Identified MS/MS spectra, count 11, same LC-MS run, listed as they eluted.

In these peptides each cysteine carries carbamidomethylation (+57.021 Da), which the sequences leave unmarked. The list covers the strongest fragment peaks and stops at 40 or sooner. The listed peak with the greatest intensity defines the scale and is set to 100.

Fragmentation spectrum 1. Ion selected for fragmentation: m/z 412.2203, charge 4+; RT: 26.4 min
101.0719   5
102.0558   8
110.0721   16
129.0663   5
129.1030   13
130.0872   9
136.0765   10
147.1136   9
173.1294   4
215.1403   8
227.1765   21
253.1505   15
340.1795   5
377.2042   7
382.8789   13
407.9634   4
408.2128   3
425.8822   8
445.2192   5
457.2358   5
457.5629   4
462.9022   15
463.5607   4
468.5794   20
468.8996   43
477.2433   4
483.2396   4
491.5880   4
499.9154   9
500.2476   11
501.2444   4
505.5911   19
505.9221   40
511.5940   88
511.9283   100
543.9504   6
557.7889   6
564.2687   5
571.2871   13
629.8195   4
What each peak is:
* 147.1136 = y_1
* 253.1505 = y_4++
* 382.8789 = y_9+++
* 468.5794 = y_11+++
* 511.5940 = y_12+++
* 571.2871 = b_9++
* 129.1030 = y_1-H2O
* 130.0872 = y_1-NH3
* 629.8195 = y_10-NH3++
* 215.1403 = a_2
* 407.9634 = prec-NH3++++
* 101.0719 = imm Q
* 102.0558 = imm E
* 408.2128 = prec-NH3++++ iso1
* 511.9283 = y_12+++ iso1
Peptide call: LEQERREAEMRAK
Match confidence: 0.90
Other contenders: nothing close
Calculated mass: 1644.8366 Da
From protein: GRB10-interacting GYF protein 2 (GIGYF2, Q6Y7W6)
Organism: Homo sapiens
Observed mass: 1644.852 Da
Stretches of unproven order: Q3-E4, R5-E9, M10-A12

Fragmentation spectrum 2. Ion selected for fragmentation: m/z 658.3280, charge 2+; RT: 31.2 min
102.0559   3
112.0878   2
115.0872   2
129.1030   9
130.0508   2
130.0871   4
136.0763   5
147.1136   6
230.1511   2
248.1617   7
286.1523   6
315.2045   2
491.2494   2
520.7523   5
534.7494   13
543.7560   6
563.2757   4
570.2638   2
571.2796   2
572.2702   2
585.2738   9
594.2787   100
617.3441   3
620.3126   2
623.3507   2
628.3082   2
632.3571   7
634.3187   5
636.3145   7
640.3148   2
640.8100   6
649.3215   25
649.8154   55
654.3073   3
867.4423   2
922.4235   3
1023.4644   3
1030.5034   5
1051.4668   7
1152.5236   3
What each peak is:
* 147.1136 = y_1
* 248.1617 = y_2
* 491.2494 = y_5
* 654.3073 = y_6
* 867.4423 = y_8
* 1030.5034 = y_9
* 130.0508 = b_1
* 286.1523 = b_2
* 534.7494 = b_9++
* 585.2738 = b_10++
* 129.1030 = y_1-H2O
* 130.0871 = y_1-NH3
* 230.1511 = y_2-H2O
* 922.4235 = b_8-NH3
* 1051.4668 = b_9-NH3
* 1152.5236 = b_10-NH3
* 102.0559 = a_1
* 649.3215 = prec-H2O++
* 649.8154 = prec-NH3++
* 112.0878 = imm R-NH3
* 136.0763 = imm Y
Peptide call: [Acetyl]-SRYGRYGGETK
Match confidence: 0.99
Other contenders: nothing close
Calculated mass: 1314.6317 Da
From protein: Serine/arginine-rich splicing factor 7 (SRSF7, Q16629)
Organism: Homo sapiens
Observed mass: 1314.641 Da
Stretches of unproven order: G4-R5, G7-E9

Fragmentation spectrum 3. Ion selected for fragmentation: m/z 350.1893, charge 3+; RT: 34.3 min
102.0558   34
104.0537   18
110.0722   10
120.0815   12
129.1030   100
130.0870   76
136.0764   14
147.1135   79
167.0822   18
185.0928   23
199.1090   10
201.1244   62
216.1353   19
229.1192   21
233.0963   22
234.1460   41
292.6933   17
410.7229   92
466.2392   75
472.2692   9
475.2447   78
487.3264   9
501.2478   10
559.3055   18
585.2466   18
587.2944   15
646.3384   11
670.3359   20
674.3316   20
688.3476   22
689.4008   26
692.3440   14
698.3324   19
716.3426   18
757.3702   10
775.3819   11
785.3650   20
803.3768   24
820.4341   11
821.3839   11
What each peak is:
* 147.1135 = y_1
* 234.1460 = y_2
* 689.4008 = y_6
* 820.4341 = y_7
* 410.7229 = y_7++
* 475.2447 = y_8++
* 229.1192 = b_2
* 129.1030 = y_1-H2O
* 130.0870 = y_1-NH3
* 216.1353 = y_2-H2O
* 466.2392 = y_8-H2O++
* 201.1244 = a_2
* 102.0558 = imm E
* 104.0537 = imm M
Peptide call: VEMERGLSK
Match confidence: 0.99
Other contenders: nothing close
Calculated mass: 1047.5383 Da
From protein: Hexokinase-2 (HK2, P52789)
Organism: Homo sapiens
Observed mass: 1047.546 Da
Stretches of unproven order: E4-L7

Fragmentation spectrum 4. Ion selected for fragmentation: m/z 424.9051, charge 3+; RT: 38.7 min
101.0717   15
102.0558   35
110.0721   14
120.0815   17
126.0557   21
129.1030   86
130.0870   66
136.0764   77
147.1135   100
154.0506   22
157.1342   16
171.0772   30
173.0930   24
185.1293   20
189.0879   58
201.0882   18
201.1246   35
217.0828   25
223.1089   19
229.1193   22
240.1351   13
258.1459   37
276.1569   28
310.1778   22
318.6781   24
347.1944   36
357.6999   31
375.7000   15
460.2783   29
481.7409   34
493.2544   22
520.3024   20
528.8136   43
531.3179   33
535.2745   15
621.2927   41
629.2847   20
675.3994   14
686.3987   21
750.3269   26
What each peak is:
* 147.1135 = y_1
* 276.1569 = y_2
* 347.1944 = y_3
* 460.2783 = y_4
* 531.3179 = y_5
* 528.8136 = y_9++
* 217.0828 = b_2
* 129.1030 = y_1-H2O
* 130.0870 = y_1-NH3
* 258.1459 = y_2-H2O
* 520.3024 = y_9-NH3++
* 189.0879 = a_2
* 101.0717 = imm Q
* 102.0558 = imm E
Peptide call: SEQRQLALAEK
Match confidence: 0.99
Other contenders: nothing close
Calculated mass: 1271.6834 Da
From protein: Ribosomal RNA processing protein 36 homolog (RRP36, Q96EU6)
Organism: Homo sapiens
Observed mass: 1271.693 Da
Stretches of unproven order: S1-E2, Q3-L6

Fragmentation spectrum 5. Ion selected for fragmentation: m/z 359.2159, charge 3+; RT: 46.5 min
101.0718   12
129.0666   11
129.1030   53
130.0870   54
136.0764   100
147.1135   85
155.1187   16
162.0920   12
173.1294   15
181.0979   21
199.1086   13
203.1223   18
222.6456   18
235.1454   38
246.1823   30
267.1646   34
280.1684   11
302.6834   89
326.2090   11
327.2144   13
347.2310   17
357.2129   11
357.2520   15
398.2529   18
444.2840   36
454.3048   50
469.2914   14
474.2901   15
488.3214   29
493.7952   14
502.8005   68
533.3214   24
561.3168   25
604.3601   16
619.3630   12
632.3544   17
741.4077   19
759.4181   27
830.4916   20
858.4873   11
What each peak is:
* 147.1135 = y_1
* 246.1823 = y_2
* 347.2310 = y_3
* 444.2840 = y_4
* 222.6456 = y_4++
* 474.2901 = y_8++
* 502.8005 = y_9++
* 129.0666 = b_2
* 398.2529 = b_4
* 469.2914 = b_5
* 632.3544 = b_6
* 129.1030 = y_1-H2O
* 130.0870 = y_1-NH3
* 493.7952 = y_9-H2O++
* 101.0718 = a_2
* 604.3601 = a_6
* 181.0979 = internal-PT-H2O
* 199.1086 = internal-PT
* 327.2144 = internal-GIR
* 136.0764 = imm Y
Peptide call: AGIRAYPTVK
Match confidence: 0.99
Other contenders: nothing close
Calculated mass: 1074.6186 Da
From protein: DnaJ homolog subfamily C member 10 (DNAJC10, Q8IXB1)
Organism: Homo sapiens
Observed mass: 1074.626 Da
Stretches of unproven order: I3-R4

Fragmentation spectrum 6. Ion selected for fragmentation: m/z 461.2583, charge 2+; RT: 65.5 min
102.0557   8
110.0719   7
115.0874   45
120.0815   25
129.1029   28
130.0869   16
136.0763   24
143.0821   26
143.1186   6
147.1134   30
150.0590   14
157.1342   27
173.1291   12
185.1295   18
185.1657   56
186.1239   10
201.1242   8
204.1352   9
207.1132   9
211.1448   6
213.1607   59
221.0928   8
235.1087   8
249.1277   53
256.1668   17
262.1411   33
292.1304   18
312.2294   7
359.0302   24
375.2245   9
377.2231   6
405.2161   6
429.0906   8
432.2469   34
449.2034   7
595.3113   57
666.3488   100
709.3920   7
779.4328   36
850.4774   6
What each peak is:
* 147.1134 = y_1
* 204.1352 = y_2
* 432.2469 = y_4
* 595.3113 = y_5
* 666.3488 = y_6
* 779.4328 = y_7
* 850.4774 = y_8
* 143.0821 = b_2
* 256.1668 = b_3
* 129.1029 = y_1-H2O
* 130.0869 = y_1-NH3
* 186.1239 = y_2-H2O
* 115.0874 = a_2
* 157.1342 = internal-AL-CO
* 185.1295 = internal-AL
* 207.1132 = internal-AY-CO
* 235.1087 = internal-AY
* 449.2034 = internal-YN[Deamidated]LG
* 136.0763 = imm Y
Peptide call: AALAYN[Deamidated]LGK
Match confidence: 0.99
Other contenders: nothing close
Calculated mass: 920.4967 Da
From protein: N-acetylneuraminate (7)9-O-acetyltransferase (CASD1, Q96PB1)
Organism: Homo sapiens
Observed mass: 920.502 Da
Stretches of unproven order: N6-L7

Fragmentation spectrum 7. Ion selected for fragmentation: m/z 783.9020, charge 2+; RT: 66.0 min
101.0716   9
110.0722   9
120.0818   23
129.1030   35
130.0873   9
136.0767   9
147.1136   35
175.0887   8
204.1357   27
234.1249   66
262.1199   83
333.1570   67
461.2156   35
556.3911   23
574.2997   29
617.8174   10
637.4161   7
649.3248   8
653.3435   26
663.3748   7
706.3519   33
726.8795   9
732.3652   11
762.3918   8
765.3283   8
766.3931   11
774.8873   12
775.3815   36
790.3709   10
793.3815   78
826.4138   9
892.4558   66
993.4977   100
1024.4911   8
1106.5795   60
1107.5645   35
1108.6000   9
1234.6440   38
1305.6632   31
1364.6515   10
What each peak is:
* 147.1136 = y_1
* 204.1357 = y_2
* 649.3248 = y_6
* 706.3519 = y_7
* 793.3815 = y_8
* 892.4558 = y_9
* 993.4977 = y_10
* 1106.5795 = y_11
* 1234.6440 = y_12
* 617.8174 = y_12++
* 1305.6632 = y_13
* 653.3435 = y_13++
* 726.8795 = y_14++
* 262.1199 = b_2
* 333.1570 = b_3
* 461.2156 = b_4
* 574.2997 = b_5
* 129.1030 = y_1-H2O
* 130.0873 = y_1-NH3
* 234.1249 = a_2
* 774.8873 = prec-H2O++
* 775.3815 = prec-NH3++
* 101.0716 = imm Q
* 120.0818 = imm F
Peptide call: NFAQLTVSGSRSDGK
Match confidence: 0.99
Other contenders: nothing close
Calculated mass: 1565.7798 Da
From protein: Replication factor C subunit 4 (RFC4, P35249)
Organism: Homo sapiens
Observed mass: 1565.789 Da
Stretches of unproven order: S10-D13

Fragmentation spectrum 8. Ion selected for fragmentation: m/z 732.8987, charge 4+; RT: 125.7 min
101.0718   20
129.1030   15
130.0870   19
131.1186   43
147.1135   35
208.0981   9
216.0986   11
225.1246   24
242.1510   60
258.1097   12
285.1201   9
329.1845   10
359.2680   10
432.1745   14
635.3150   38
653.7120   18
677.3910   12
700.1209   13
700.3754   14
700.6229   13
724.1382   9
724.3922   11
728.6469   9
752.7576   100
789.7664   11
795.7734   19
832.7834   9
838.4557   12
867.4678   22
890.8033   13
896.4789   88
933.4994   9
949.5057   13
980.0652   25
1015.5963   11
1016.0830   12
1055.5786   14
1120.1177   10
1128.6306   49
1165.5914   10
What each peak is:
* 147.1135 = y_1
* 359.2680 = y_3
* 980.0652 = y_18++
* 653.7120 = y_18+++
* 677.3910 = y_19+++
* 1128.6306 = y_21++
* 752.7576 = y_21+++
* 795.7734 = y_22+++
* 838.4557 = y_23+++
* 867.4678 = y_24+++
* 896.4789 = y_25+++
* 242.1510 = b_2
* 329.1845 = b_3
* 129.1030 = y_1-H2O
* 130.0870 = y_1-NH3
* 1120.1177 = y_21-NH3++
* 225.1246 = b_2-NH3
* 728.6469 = prec-NH3++++
* 216.0986 = internal-QS
* 258.1097 = internal-QE
* 432.1745 = internal-SSQE
* 101.0718 = imm Q
Peptide call: LQSSQEPEAPPPRDVALLQGRANDLVK
Match confidence: 0.90
Other contenders: nothing close
Calculated mass: 2927.5465 Da
From protein: Melanoma-associated antigen D2 (MAGED2, Q9UNF1)
Organism: Homo sapiens
Observed mass: 2927.566 Da
Stretches of unproven order: L1-Q2, P7-E8, P10-D24, L25-V26

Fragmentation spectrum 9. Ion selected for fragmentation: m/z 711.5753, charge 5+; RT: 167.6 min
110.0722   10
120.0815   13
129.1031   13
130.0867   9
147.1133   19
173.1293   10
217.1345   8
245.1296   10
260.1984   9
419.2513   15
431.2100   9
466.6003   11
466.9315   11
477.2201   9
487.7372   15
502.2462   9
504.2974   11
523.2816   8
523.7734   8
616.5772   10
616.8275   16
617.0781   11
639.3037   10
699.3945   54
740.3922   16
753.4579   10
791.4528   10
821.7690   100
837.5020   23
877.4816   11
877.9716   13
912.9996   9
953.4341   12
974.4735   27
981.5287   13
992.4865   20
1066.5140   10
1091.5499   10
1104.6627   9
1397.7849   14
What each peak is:
* 147.1133 = y_1
* 260.1984 = y_2
* 1397.7849 = y_13
* 699.3945 = y_13++
* 466.6003 = y_13+++
* 791.4528 = y_15++
* 877.4816 = y_17++
* 912.9996 = y_18++
* 981.5287 = y_19++
* 740.3922 = y_21+++
* 821.7690 = y_23+++
* 504.2974 = b_5
* 992.4865 = b_10
* 1091.5499 = b_11
* 129.1031 = y_1-H2O
* 130.0867 = y_1-NH3
* 974.4735 = b_10-H2O
* 487.7372 = b_10-H2O++
* 217.1345 = internal-PF-CO
* 245.1296 = internal-PF
* 431.2100 = internal-PFW
* 502.2462 = internal-PFWA
* 639.3037 = internal-PFWAH
* 110.0722 = imm H
* 120.0815 = imm F
* 466.9315 = y_13+++ iso1
Peptide call: GPHLVQSDGTVPFWAHAGN[Deamidated]AIPSSDQIRVAPSLK
Match confidence: 0.90
Other contenders: nothing close
Calculated mass: 3552.8114 Da
From protein: Protein ERGIC-53 (LMAN1, P49257)
Organism: Homo sapiens
Observed mass: 3552.840 Da
Stretches of unproven order: G1-V5, Q6-T10, P12-F13, W14-A15, G18-N19, A20-I21, P22-S32

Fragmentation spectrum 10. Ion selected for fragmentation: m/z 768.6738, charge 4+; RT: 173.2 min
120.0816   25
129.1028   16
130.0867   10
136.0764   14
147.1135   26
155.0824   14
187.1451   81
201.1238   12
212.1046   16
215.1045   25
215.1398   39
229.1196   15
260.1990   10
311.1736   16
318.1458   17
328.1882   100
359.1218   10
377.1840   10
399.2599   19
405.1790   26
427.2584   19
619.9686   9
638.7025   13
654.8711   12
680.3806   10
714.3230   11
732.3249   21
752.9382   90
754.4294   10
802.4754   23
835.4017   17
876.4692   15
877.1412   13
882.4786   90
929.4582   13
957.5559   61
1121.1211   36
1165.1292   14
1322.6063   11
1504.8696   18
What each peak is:
* 147.1135 = y_1
* 260.1990 = y_2
* 654.8711 = y_12++
* 1504.8696 = y_14
* 752.9382 = y_14++
* 802.4754 = y_15++
* 957.5559 = y_18++
* 638.7025 = y_18+++
* 1121.1211 = y_21++
* 882.4786 = y_25+++
* 215.1045 = b_2
* 328.1882 = b_3
* 427.2584 = b_4
* 129.1028 = y_1-H2O
* 130.0867 = y_1-NH3
* 399.2599 = a_4
* 155.0824 = internal-PG
* 201.1238 = internal-DL-CO
* 212.1046 = internal-PN
* 229.1196 = internal-DL
* 311.1736 = internal-PNV
* 318.1458 = internal-PGY
* 405.1790 = internal-PGYS
* 136.0764 = imm Y
Peptide call: VDLVPGYSPTEPNVVPVSALRGHGLQELK
Match confidence: 0.90
Other contenders: nothing close
Calculated mass: 3070.6451 Da
From protein: Putative GTP-binding protein 6 (GTPBP6, O43824)
Organism: Homo sapiens
Observed mass: 3070.666 Da
Stretches of unproven order: V1-D2, P5-S8, P9-E11, P12-V14, P16-V17, S18-E27

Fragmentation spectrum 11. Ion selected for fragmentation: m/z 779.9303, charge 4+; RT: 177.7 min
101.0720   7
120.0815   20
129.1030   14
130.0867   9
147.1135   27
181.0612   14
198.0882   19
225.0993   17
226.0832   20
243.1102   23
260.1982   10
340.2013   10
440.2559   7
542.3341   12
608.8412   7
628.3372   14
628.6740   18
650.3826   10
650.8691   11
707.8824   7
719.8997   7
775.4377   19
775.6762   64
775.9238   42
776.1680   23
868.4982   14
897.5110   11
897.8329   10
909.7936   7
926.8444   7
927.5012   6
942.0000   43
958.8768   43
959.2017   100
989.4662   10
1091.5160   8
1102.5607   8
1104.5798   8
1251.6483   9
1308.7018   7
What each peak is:
* 147.1135 = y_1
* 260.1982 = y_2
* 542.3341 = y_9++
* 707.8824 = y_12++
* 942.0000 = y_17++
* 628.3372 = y_17+++
* 868.4982 = y_23+++
* 897.5110 = y_24+++
* 958.8768 = y_26+++
* 243.1102 = b_2
* 129.1030 = y_1-H2O
* 130.0867 = y_1-NH3
* 225.0993 = b_2-H2O
* 226.0832 = b_2-NH3
* 1104.5798 = b_10-NH3
* 608.8412 = b_11-H2O++
* 101.0720 = a_1
* 775.4377 = prec-H2O++++
* 775.6762 = prec-NH3++++
* 628.6740 = y_17+++ iso1
* 775.9238 = prec-NH3++++ iso1
* 776.1680 = prec-NH3++++ iso2
Peptide call: QNPSSPLQRLIPGSNLDSEPRIQTDILK
Match confidence: 0.90
Other contenders: nothing close
Calculated mass: 3115.6626 Da
From protein: Protein GOLM2 (GOLM2, Q6P4E1)
Organism: Homo sapiens
Observed mass: 3115.692 Da
Stretches of unproven order: Q1-N2, P3-S4, P6-I11, P12-L16, D17-E19, P20-I26

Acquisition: The origin of the sample is Homo sapiens. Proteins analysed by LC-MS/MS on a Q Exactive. Recorded for this sample: method: Q Exactive, LC-MS/MS. Peptides were generated by digestion with trypsin. Precursors were fragmented using HCD.